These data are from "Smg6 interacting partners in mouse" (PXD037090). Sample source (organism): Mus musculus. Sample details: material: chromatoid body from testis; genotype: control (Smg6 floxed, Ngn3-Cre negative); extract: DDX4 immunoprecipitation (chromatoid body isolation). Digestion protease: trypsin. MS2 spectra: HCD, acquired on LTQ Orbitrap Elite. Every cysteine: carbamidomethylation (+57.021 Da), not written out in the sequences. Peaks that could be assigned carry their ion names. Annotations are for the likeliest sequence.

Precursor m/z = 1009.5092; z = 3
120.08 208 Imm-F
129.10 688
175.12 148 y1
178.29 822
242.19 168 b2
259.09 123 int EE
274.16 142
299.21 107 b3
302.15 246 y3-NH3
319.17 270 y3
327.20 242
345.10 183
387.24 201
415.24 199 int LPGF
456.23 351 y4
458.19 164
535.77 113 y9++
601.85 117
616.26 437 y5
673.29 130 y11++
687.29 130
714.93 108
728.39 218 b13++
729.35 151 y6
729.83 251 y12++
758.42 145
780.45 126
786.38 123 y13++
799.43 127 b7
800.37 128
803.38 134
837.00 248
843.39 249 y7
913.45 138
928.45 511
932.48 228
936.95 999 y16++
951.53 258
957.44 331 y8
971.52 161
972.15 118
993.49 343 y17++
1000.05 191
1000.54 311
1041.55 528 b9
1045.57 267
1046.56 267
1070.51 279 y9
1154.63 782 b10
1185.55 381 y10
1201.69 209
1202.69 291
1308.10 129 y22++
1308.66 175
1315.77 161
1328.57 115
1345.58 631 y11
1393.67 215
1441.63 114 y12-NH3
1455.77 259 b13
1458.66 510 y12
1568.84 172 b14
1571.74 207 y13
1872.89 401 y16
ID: LKGIEEEEILPGFILCDLNNLCHSGR
Conf.: very strong
Elemental formula: C131H212N36O42S2
Calculated mass: 3025.5001 Da
Error: +1.9 ppm
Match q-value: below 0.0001
Protein match: Eukaryotic peptide chain release factor GTP-binding subunit ERF3A (Gspt1, Q8R050)
Position in protein: 503-528
Organism: Mus musculus